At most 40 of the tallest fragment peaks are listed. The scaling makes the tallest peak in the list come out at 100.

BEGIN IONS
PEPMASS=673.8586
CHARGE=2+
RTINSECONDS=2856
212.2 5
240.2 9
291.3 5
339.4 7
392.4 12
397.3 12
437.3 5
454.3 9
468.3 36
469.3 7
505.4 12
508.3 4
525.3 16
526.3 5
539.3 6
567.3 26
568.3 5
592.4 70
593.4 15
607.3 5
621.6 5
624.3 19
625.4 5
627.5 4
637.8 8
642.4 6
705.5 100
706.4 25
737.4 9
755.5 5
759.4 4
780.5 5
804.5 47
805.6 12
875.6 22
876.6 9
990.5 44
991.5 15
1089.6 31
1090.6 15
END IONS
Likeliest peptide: E[+57.0215]AVDAVLSITGSK
Assignment confidence: 65%
Alternative assignments: something else - 35%
Annotated peaks:
705.5,y_7
592.4,y_6
804.5,y_8
990.5,y_10
1089.6,y_11
706.4,y_7 isotope
875.6,y_9
624.3,b_6-H2O
525.3,b_5-H2O
1090.6,y_11 isotope
593.4,y_6 isotope
991.5,y_10 isotope
805.6,y_8 isotope
505.4,y_5
392.4,y_4
737.4,b_7-H2O
240.2,b_2-H2O
876.6,y_9 isotope
454.3,b_4-H2O
339.4,b_3-H2O
642.4,b_6
755.5,b_7
291.3,y_3

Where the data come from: Source organism: Pseudomonas putida KT2440. The sample: strain: KT2440; material: PHA granules; medium: M63 nitrogen-limited minimal medium with 15 mM sodium octanoate; time: 24 hours; extract: sucrose gradient granule isolation. The proteins were cleaved with trypsin. Which instrument and fragmentation? LTQ Orbitrap Velos and CID. Low-resolution MS/MS; allow 0.5 m/z on fragment masses.